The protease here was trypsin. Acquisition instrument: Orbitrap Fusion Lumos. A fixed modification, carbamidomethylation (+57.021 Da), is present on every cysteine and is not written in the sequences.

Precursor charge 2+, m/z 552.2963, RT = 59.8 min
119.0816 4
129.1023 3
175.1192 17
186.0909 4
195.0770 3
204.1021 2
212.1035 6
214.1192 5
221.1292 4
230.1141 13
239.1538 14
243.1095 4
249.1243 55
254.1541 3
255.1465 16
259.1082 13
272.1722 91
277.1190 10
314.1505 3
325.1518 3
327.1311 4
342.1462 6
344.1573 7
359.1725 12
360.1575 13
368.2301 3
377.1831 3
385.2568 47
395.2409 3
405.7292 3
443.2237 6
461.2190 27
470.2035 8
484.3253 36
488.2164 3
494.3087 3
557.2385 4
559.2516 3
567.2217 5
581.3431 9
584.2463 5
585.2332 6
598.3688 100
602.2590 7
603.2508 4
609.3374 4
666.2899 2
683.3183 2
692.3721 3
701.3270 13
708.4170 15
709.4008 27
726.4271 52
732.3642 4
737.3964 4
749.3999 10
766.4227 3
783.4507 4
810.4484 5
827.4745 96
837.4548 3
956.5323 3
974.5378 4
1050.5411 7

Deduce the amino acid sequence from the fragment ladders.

A neutral mass of 1102.578 Da follows from the precursor at m/z 552.2963 with charge 2+.

y ions in order from the C-terminus, measured from water plus a proton (19.018):
y1 175.1192: +156.1014 = R
y2 272.1722: +97.0530 = P
y3 385.2568: +113.0846 = L/I
y4 484.3253: +99.0685 = V
y5 598.3688: +114.0435 = N
y6 726.4271: +128.0583 = Q
y7 827.4745: +101.0474 = T
y8 974.5378: +147.0633 = F
Gap between the last y ion and the whole peptide (MH+): 129.05 = E

It matches EFTQNVIPR, which is 1102.577 Da by calculation. The mass differences alone cannot distinguish L from I.

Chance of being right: 99%
Interpreted peaks: 175.12 is y1+, 212.10 is int(TQ-H2O), 214.12 is int(NV), 230.11 is int(TQ), 243.11 is int(QN), 249.12 is a2+, 255.15 is y2-NH3+, 259.11 is b2-H2O+, 272.17 is y2+, 277.12 is b2+, 344.16 is int(TQN), 359.17 is int(FTQ-H2O), 360.16 is b3-H2O+, 368.23 is y3-NH3+, 377.18 is int(FTQ), 385.26 is y3+, 405.73 is y7-NH3++, 443.22 is int(TQNV), 484.33 is y4+, 488.22 is b4-H2O+, 581.34 is y5-NH3+, 598.37 is y5+, 602.26 is b5-H2O+, 701.33 is b6-H2O+, 709.40 is y6-NH3+, 726.43 is y6+, 810.45 is y7-NH3+, 827.47 is y7+, 956.53 is y8-H2O+, 974.54 is y8+